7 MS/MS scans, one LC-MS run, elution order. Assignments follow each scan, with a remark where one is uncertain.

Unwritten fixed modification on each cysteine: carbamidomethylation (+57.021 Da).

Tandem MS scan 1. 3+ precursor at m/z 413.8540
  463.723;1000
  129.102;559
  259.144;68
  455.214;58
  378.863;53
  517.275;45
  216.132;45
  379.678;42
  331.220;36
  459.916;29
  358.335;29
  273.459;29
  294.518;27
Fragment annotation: 331.220 is y2; 517.275 is y4; 259.144 is y4^2; 216.132 is b2; 379.678 is y7-98^2; 463.723 is y9-98^2
Call: SKPAGS[Phospho]DGERR 0.90
PTMs: phosphorylation on S6; Chemical formula: C45H79N18O21P; Calculated monoisotopic mass: 1238.5405 Da; Precursor error: -0.2 ppm

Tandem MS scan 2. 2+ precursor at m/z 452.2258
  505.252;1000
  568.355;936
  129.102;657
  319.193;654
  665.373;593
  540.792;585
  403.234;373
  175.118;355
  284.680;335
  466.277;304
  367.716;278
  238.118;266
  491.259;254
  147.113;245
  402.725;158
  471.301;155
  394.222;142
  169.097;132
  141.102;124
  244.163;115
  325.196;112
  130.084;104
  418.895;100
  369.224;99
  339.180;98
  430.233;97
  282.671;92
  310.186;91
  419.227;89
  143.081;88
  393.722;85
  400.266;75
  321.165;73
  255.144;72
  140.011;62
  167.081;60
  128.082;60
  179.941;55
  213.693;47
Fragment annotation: 147.113 is y1; 244.163 is y2; 400.266 is y3; 471.301 is y4; 568.355 is y5; 284.680 is y5^2; 169.097 is b2; 129.102 is y1-18; 319.193 is y6-98^2; 367.716 is y7-98^2; 238.118 is b3-98; 141.102 is a2; 403.234 is precursor-98^2; 325.196 is PAR internal
Call: APS[Phospho]PARPK 0.99
PTMs: phosphorylation on S3; Chemical formula: C36H63N12O13P; Calculated monoisotopic mass: 902.4375 Da; Precursor error: -0.5 ppm

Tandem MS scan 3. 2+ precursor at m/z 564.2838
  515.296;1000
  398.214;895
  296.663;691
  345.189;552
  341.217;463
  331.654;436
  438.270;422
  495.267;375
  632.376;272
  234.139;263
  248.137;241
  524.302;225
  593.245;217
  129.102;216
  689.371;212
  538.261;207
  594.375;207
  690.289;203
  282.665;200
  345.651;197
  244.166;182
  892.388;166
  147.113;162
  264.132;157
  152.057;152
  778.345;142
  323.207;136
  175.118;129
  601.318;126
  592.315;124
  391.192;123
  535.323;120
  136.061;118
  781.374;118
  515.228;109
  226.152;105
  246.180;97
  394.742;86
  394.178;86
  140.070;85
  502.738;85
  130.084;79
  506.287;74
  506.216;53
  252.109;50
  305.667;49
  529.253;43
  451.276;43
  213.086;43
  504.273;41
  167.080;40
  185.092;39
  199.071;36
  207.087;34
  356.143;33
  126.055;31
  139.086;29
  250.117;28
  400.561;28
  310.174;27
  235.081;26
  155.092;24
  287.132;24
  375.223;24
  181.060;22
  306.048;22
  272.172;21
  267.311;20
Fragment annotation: 147.113 is y1; 244.166 is y2; 341.217 is y3; 438.270 is y4; 535.323 is y5; 632.376 is y6; 593.245 is b5; 690.289 is b6; 345.651 is b6^2; 394.178 is b7^2; 129.102 is y1-18; 130.084 is y1-17; 323.207 is y3-18; 398.214 is b4-98; 495.267 is b5-98; 248.137 is b5-98^2; 592.315 is b6-98; 296.663 is b6-98^2; 689.371 is b7-98; 345.189 is b7-98^2; 515.296 is precursor-98^2
Call: RTAS[Phospho]PPPPPK 0.95
PTMs: phosphorylation on S4; Chemical formula: C47H79N14O16P; Calculated monoisotopic mass: 1126.5536 Da; Precursor error: -0.5 ppm

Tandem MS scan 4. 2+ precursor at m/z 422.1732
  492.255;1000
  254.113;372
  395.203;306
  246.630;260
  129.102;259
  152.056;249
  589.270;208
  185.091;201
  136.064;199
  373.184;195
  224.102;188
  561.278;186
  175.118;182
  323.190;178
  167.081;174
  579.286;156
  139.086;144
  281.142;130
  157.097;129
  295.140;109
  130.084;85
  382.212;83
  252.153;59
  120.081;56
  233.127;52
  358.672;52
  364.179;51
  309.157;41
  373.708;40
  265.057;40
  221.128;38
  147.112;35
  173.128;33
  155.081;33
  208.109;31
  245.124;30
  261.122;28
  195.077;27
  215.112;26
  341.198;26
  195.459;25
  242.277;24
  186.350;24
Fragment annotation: 175.118 is y1; 395.203 is y3; 492.255 is y4; 246.630 is y4^2; 579.286 is y5; 265.057 is b2; 215.112 is y2-17; 561.278 is y5-18; 281.142 is y5-18^2; 167.081 is b2-98; 254.113 is b3-98; 373.184 is precursor-98^2; 157.097 is PS-28 internal; 185.091 is PS internal; 233.127 is PY-28 internal; 261.122 is PY internal
Call: S[Phospho]PSPYGR 0.65; alternatively SPS[Phospho]PYGR 0.25

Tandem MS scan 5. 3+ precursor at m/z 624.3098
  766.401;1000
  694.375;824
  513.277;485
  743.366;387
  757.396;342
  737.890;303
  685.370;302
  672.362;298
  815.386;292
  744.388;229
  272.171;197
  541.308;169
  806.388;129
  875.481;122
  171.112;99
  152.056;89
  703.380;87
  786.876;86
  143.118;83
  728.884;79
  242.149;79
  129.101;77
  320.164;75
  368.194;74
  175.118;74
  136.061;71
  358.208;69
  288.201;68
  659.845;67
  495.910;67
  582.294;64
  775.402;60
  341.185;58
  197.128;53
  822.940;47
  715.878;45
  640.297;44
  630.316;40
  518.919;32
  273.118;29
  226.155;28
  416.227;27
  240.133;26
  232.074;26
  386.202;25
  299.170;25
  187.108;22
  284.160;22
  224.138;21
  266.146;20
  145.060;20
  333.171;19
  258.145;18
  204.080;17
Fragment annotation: 175.118 is y1; 272.171 is y2; 416.227 is y4; 513.277 is y5; 630.316 is y11^2; 743.366 is y13^2; 786.876 is y14^2; 815.386 is y15^2; 242.149 is b3; 299.170 is b4; 386.202 is b5; 582.294 is y6-98; 694.375 is y13-98^2; 737.890 is y14-98^2; 766.401 is y15-98^2; 806.388 is y15-18^2; 822.940 is y16-98^2; 224.138 is b3-18; 368.194 is b5-18; 358.208 is a5; 143.118 is GL-28 internal; 145.060 is GS internal; 171.112 is GL internal; 226.155 is PK internal; 240.133 is LGS-18 internal; 258.145 is LGS internal
Call: AGLGSPERPPKTS[Phospho]PGSPR 0.95
PTMs: phosphorylation on S13; Chemical formula: C76H128N25O28P; Calculated monoisotopic mass: 1869.9098 Da; Precursor error: -1.2 ppm

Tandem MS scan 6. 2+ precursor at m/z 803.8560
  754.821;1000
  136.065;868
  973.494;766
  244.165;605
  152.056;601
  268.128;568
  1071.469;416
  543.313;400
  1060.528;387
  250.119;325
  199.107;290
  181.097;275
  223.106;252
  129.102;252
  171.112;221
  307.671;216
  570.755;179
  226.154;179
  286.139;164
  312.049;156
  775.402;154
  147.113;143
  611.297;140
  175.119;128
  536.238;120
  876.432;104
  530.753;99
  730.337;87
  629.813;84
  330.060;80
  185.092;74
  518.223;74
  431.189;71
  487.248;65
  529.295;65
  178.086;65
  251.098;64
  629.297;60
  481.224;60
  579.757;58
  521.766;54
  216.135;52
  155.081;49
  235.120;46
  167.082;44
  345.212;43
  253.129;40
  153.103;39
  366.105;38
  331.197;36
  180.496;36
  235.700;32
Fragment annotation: 147.113 is y1; 244.165 is y2; 345.212 is y3; 543.313 is y5; 1071.469 is y9; 579.757 is y10^2; 536.238 is b5; 129.102 is y1-18; 226.154 is y2-18; 775.402 is y7-98; 973.494 is y9-98; 487.248 is y9-98^2; 1060.528 is y10-98; 570.755 is y10-18^2; 629.813 is y12-98^2; 431.189 is b4-18; 518.223 is b5-18; 223.106 is a2; 268.128 is SPT-18 internal; 286.139 is SPT internal; 366.105 is S[Phospho]PT internal
Call: YSPTSPTYS[Phospho]PTTPK 0.98
PTMs: phosphorylation on S9; Chemical formula: C69H104N15O27P; Calculated monoisotopic mass: 1605.6964 Da; Precursor error: +0.7 ppm

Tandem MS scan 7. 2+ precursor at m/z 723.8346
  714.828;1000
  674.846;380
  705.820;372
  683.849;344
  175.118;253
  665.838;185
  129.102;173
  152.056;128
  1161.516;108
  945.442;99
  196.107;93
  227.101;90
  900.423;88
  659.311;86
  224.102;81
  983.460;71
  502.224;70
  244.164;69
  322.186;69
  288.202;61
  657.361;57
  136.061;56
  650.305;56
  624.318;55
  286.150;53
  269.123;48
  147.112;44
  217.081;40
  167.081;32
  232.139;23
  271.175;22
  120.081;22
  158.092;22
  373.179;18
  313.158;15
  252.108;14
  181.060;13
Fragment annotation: 175.118 is y1; 288.202 is y2; 945.442 is y7; 1161.516 is y9; 659.311 is y10^2; 286.150 is b2; 373.179 is b3; 502.224 is b4; 158.092 is y1-17; 271.175 is y2-17; 650.305 is y10-18^2; 269.123 is b2-17; 674.846 is precursor-98^2; 714.828 is precursor-18^2; 217.081 is SE internal
Call: ERSETEY[Phospho]ALLR 0.95
PTMs: phosphorylation on Y7; Chemical formula: C58H96N17O24P; Calculated monoisotopic mass: 1445.6552 Da; Precursor error: -0.4 ppm

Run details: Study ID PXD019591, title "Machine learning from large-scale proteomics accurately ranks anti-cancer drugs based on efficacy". Sample: Homo sapiens. Urea lysis, trypsin digestion, Oasis HLB desalting, TiO2 phosphopeptide enrichment; LC-MS/MS on Dionex UltiMate 3000 with Q Exactive Plus, 60 min gradient, data-dependent HCD acquisition. The sample: material: cancer cell line. The protease used was trypsin. Recorded on Q Exactive Plus.